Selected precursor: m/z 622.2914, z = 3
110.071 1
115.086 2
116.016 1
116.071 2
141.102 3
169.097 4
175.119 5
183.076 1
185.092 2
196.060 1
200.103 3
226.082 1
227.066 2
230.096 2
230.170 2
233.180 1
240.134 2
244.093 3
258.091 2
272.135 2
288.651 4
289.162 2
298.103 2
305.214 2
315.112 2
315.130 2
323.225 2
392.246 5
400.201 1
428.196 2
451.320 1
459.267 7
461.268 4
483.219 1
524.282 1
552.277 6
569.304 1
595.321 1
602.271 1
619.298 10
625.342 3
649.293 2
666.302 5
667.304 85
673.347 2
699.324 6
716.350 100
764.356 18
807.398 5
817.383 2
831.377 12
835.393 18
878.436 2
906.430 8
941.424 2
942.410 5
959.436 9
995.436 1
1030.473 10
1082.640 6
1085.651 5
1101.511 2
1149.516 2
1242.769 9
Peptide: [TMTpro]-SC[Carbamidomethyl]DPAAQDPC[Carbamidomethyl]GLNR
Estimated confidence: confident, 99%
Also possible: none
Modified residues: a TMTpro tag on the N-terminus, carbamidomethylation on C2 and carbamidomethylation on C10
Monoisotopic mass: 1863.8528 Da
Explained intensity: 85%
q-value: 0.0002
Assigned peaks:
| m/z | ion |
|---|---|
| 141.10 | int PA-CO |
| 169.10 | int PA |
| 175.12 | y1 |
| 200.10 | int AQ |
| 230.10 | int PC[Carbamidomethyl]-CO |
| 240.13 | int PAA |
| 244.09 | int QD |
| 258.09 | int PC[Carbamidomethyl] |
| 272.14 | y2-NH3 |
| 289.16 | y2 |
| 305.21 | intact tag |
| 315.11 | int PC[Carbamidomethyl]G |
| 315.13 | int AQD |
| 392.25 | b1 |
| 428.20 | int PC[Carbamidomethyl]GL |
| 459.27 | y4 |
| 483.22 | int PAAQD |
| 524.28 | a2 |
| 552.28 | b2 |
| 602.27 | y5-NH3 |
| 619.30 | y5 |
| 649.29 | b3-H2O |
| 667.30 | b3 |
| 699.32 | y6-NH3 |
| 716.35 | y6 |
| 764.36 | b4 |
| 807.40 | a5 |
| 817.38 | b5-H2O |
| 831.38 | y7 |
| 835.39 | b5 |
| 878.44 | a6 |
| 906.43 | b6 |
| 941.42 | y8-H2O |
| 942.41 | y8-NH3 |
| 959.44 | y8 |
| 1030.47 | y9 |
| 1101.51 | y10 |
| 1149.52 | b8 |

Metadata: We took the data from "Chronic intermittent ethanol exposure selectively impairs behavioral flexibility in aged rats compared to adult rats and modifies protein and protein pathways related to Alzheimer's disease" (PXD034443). Organism(s): Rattus norvegicus. Recorded for this sample: material: hippocampus; time: aged (70 weeks old at start); tmt mix: ethanol gavage and water gavage rats; fraction: 10. Digestion enzyme: trypsin. Analysis was carried out on Q Exactive HF.